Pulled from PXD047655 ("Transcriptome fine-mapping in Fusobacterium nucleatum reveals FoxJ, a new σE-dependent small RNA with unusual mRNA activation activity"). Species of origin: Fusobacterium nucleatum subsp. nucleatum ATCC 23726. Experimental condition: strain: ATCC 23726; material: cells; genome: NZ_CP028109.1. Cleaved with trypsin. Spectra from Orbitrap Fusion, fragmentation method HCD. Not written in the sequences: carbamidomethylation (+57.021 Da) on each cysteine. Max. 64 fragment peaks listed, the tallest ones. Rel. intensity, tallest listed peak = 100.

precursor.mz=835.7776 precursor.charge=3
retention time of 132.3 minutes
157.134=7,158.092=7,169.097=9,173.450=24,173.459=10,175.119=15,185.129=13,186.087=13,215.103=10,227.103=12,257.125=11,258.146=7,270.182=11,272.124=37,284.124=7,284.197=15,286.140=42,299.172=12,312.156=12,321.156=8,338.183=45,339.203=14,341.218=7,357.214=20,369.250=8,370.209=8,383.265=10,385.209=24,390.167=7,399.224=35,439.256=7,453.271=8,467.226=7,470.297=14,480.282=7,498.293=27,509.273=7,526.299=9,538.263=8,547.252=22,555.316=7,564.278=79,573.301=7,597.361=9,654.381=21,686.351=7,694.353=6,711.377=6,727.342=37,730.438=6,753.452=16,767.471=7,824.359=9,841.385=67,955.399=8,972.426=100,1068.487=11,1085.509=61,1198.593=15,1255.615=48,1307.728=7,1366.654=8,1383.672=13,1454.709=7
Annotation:
- y1, 175.12
- y2, 338.18
- y3, 467.23
- y4, 564.28
- y5, 727.34
- y6, 841.39
- y7, 972.43
- y8, 1085.51
- y9, 1198.59
- y10, 1255.62
- y11, 1383.67
- y12, 1454.71
- b2, 215.10
- b3, 272.12
- b4, 385.21
- b5, 498.29
- b6, 597.36
- b7, 654.38
- b8, 753.45
- b14, 1307.73
- y1-NH3, 158.09
- y2-NH3, 321.16
- y4-NH3, 547.25
- y6-NH3, 824.36
- y7-NH3, 955.40
- y8-NH3, 1068.49
- y11-NH3, 1366.65
- b5-H2O, 480.28
- a4, 357.21
- a5, 470.30
- int. IA-CO, 157.13
- int. IA, 185.13
- int. AN, 186.09
- int. PE, 227.10
- int. ANA, 257.13
- int. LVG, 270.18
- int. GLL, 284.20
- int. DGL, 286.14
- int. IAN, 299.17
- int. GVIA, 341.22
- int. LVGV, 369.25
- int. IANA, 370.21
- int. GLLV, 383.27
- int. YPE, 390.17
- int. DGLL, 399.22
Sequence: VDGLLVGVIANAQGLLMNYPEYR (prob. 0.99)
Modified residues: none; Theoretical neutral mass: 2504.3097 Da; Precursor error: +0.5 ppm; Cleavages seen: 19 of 22; Protein: Glutaconyl-CoA decarboxylase subunit alpha (gcdA, D5RC23); Location: 352-374; Species: Fusobacterium nucleatum; Order not fixed by the main ion series: V1-D2, I9-N11